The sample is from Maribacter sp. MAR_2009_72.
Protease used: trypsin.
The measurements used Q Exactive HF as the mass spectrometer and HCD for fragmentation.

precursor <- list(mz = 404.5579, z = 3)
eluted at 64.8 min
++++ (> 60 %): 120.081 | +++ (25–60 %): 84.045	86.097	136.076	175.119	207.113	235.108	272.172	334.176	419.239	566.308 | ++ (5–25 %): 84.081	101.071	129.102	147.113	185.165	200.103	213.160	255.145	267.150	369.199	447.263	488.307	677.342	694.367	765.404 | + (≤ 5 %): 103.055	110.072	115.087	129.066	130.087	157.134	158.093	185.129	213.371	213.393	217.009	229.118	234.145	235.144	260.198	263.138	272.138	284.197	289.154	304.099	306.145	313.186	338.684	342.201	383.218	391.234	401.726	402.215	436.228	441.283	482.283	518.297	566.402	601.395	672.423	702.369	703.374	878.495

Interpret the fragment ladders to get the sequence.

Precursor (3+) at m/z 404.5579: neutral mass 1210.652 Da.

Starting from water plus a proton (19.018), the y series reads from the C-terminus:
y1 175.119: +156.101 = R
y2 272.172: +97.053 = P
y3 419.239: +147.067 = F
y4 566.308: +147.069 = F
y5 694.367: +128.059 = Q
y6 765.404: +71.037 = A
y7 878.495: +113.091 = L/I
Delta (MH+ - last y): 333.16 = a gap, perhaps F + W

b fragments, read from the N-terminus, starting with one proton (1.007):
b2 235.108: +234.101 = a gap, perhaps A + Y, or F + S, or H + P
b3 334.176: +99.068 = V
b4 447.263: +113.087 = L/I
b5 518.297: +71.034 = A

Partial sequence: [gap 234.101]VLAQFFPR. Any L could be I.

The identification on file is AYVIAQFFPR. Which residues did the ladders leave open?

- AY: calculated 234.100, observed 234.101
Calculated mass 1210.650 Da; observed 1210.652 Da.

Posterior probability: 99%
Explained peaks: 84.045: Q-NH3 immonium, 86.097: L/I immonium, 101.071: Q immonium, 120.081: F immonium, 136.076: Y immonium, 157.134: internal-IA-CO, 158.093: y1-NH3, 175.119: y1, 185.129: internal-IA, 185.165: internal-VI-CO, 200.103: internal-AQ, 207.113: a2, 213.160: internal-VI, 235.108: b2, 235.144: internal-YV-CO, 255.145: y2-NH3, 263.138: internal-YV, 272.172: y2, 284.197: internal-VIA, 313.186: internal-IAQ, 334.176: b3, 402.215: y3-NH3, 419.239: y3, 447.263: b4, 518.297: b5, 566.308: y4, 677.342: y5-NH3, 694.367: y5, 765.404: y6, 878.495: y7